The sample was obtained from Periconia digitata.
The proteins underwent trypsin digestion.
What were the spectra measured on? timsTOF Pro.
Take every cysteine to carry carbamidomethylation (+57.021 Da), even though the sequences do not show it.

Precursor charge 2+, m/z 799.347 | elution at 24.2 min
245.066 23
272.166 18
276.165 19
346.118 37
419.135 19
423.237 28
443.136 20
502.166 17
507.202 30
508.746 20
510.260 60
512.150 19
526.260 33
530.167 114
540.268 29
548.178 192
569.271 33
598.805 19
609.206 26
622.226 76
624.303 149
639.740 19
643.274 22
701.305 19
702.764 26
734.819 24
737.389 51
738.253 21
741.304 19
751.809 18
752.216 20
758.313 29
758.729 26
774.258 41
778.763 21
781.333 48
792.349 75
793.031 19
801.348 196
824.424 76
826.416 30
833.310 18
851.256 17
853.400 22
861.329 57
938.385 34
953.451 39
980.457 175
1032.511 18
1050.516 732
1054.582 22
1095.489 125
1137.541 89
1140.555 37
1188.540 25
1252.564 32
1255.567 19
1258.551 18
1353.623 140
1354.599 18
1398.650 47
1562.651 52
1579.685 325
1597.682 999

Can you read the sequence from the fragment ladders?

Taking the precursor at m/z 799.347 with its charge of 2+, we get a neutral mass of 1596.679 Da.

y series from the C-terminal end, starting value H2O + H+ (19.018):
y2 276.165: +257.147 = a gap that may be E + K, or R + T (this step gives no order)
y3 423.237: +147.072 = F
y4 510.260: +87.023 = S
y5 624.303: +114.043 = N
y6 737.389: +113.086 = L/I
y7 824.424: +87.035 = S
y8 953.451: +129.027 = E
y9 1050.516: +97.065 = P
y10 1137.541: +87.025 = S
y11 1252.564: +115.023 = D
y12 1353.623: +101.059 = T
Difference between MH+ and the last y ion: 244.06 = a gap that may be D + E (this step gives no order)

Reading the b ions from the N-terminus, with a proton (1.007) as the start:
b? 346.118: +345.111 = a stretch that the mass alone does not identify
b? 548.178: +202.060 = a gap that may be A + M, or D + S (this step gives no order)
b? 774.258: +226.080 = a gap that may be E + P (this step gives no order)

Result: <gap 244.06>TDSPESLNSF<gap 257.147>, incomplete where a mass is shown. I and L are not distinguished.

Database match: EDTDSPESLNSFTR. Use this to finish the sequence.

The gap of 244.06 is ED, calculated 244.070.
The gap of 257.147 is TR, calculated 257.149.
Calculated mass 1596.690 Da; observed 1596.679 Da.

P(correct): 99%
Assignments:
276.165 y2
346.118 b3
419.135 internal DTDS
423.237 y3
443.136 b4-H2O
510.260 y4
530.167 b5-H2O
548.178 b5
569.271 y10++
624.303 y5
734.819 y13++
737.389 y6
774.258 b7
824.424 y7
953.451 y8
1032.511 y9-H2O
1050.516 y9
1137.541 y10
1252.564 y11
1353.623 y12
1597.682 precursor